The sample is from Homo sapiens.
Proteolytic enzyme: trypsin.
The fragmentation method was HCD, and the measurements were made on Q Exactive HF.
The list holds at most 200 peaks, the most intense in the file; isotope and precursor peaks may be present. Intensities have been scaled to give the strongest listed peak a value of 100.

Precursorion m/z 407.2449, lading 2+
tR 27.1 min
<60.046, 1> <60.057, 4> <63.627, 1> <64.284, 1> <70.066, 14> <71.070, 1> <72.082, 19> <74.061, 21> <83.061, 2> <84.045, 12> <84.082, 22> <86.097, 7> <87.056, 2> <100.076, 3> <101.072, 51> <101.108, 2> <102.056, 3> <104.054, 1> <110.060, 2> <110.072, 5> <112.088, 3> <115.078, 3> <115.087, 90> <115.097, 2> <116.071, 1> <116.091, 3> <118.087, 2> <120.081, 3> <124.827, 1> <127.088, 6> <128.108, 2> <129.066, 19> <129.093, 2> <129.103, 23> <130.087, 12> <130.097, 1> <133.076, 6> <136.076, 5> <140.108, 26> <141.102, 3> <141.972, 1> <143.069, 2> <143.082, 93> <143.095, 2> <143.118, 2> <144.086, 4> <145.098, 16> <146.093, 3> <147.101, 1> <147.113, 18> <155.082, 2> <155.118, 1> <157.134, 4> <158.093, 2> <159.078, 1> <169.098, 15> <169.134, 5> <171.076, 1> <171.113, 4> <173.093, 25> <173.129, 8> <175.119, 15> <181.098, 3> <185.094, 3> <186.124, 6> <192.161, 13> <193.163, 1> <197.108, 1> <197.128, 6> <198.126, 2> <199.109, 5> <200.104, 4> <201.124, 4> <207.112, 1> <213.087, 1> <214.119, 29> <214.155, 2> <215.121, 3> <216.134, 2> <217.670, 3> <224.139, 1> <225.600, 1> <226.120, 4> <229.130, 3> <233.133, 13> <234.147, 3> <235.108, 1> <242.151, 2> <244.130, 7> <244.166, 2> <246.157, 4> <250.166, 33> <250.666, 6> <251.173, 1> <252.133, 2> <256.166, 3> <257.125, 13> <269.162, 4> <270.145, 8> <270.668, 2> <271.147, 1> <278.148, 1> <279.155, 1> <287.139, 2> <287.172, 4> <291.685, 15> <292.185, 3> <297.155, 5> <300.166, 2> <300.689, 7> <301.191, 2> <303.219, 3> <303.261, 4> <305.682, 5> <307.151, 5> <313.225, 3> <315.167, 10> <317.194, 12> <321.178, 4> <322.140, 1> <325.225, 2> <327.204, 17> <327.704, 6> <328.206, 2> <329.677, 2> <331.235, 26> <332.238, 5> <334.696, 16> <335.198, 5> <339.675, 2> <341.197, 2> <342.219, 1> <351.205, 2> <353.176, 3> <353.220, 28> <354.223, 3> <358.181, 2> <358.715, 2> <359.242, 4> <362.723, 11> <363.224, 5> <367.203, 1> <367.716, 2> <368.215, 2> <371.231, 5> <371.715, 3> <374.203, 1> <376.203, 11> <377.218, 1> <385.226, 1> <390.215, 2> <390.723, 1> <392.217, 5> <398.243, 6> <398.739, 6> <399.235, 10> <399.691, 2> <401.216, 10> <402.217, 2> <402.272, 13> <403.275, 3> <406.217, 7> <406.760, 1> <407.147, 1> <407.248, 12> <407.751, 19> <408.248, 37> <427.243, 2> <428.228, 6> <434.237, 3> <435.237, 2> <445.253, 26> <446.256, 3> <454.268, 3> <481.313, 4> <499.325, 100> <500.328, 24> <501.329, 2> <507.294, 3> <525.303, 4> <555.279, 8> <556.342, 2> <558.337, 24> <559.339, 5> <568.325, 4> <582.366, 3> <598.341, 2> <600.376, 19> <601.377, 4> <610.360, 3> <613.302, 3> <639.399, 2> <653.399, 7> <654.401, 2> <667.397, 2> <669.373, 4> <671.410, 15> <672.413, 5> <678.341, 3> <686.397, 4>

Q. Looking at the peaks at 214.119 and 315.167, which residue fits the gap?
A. The observed gap, 101.048, agrees with the residue mass of threonine (T), 101.048.

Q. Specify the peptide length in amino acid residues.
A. 8 residues.

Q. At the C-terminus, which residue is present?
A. K (lysine).

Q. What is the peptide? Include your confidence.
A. AAATPAK[+56.0262]K (90%)

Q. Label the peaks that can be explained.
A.
* 147.113 = y1+
* 331.235 = y2+
* 402.272 = y3+
* 499.325 = y4+
* 250.166 = y4++
* 600.376 = y5+
* 300.689 = y5++
* 671.410 = y6+
* 143.082 = b2+
* 214.119 = b3+
* 315.167 = b4+
* 129.103 = y1-H2O+
* 130.087 = y1-NH3+
* 313.225 = y2-H2O+
* 481.313 = y4-H2O+
* 582.366 = y5-H2O+
* 291.685 = y5-H2O++
* 653.399 = y6-H2O+
* 327.204 = y6-H2O++
* 362.723 = y7-H2O++
* 297.155 = b4-H2O+
* 115.087 = a2+
* 186.124 = a3+
* 287.172 = a4+
* 398.243 = parent-H2O++
* 407.248 = parent++
* 141.102 = internal-PA-CO
* 145.098 = internal-AT-CO
* 155.082 = internal-AT-H2O
* 169.098 = internal-PA
* 171.113 = internal-TP-CO
* 173.093 = internal-AT
* 181.098 = internal-TP-H2O
* 199.109 = internal-TP
* 226.120 = internal-AAT-H2O
* 244.130 = internal-AAT
* 252.133 = internal-ATP-H2O
* 256.166 = internal-AK[+56.0262]
* 270.145 = internal-ATP
* 353.220 = internal-PAK[+56.0262]
* 454.268 = internal-TPAK[+56.0262]
* 70.066 = Imm-P
* 74.061 = Imm-T
* 84.082 = Imm-K-NH3
* 101.108 = Imm-K
* 71.070 = Imm-P isotope
* 116.091 = a2+ isotope
* 144.086 = b2+ isotope
* 215.121 = b3+ isotope
* 250.666 = y4++ isotope
* 271.147 = internal-ATP isotope
* 292.185 = y5-H2O++ isotope
* 301.191 = y5++ isotope
* 327.704 = y6-H2O++ isotope
* 328.206 = y6-H2O++ 2nd isotope
* 332.238 = y2+ isotope
* 354.223 = internal-PAK[+56.0262] isotope
* 363.224 = y7-H2O++ isotope
* 403.275 = y3+ isotope
* 500.328 = y4+ isotope
* 501.329 = y4+ 2nd isotope
* 601.377 = y5+ isotope
* 654.401 = y6-H2O+ isotope
* 672.413 = y6+ isotope

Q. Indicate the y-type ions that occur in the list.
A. y1, y2, y3, y4, y5 and y6.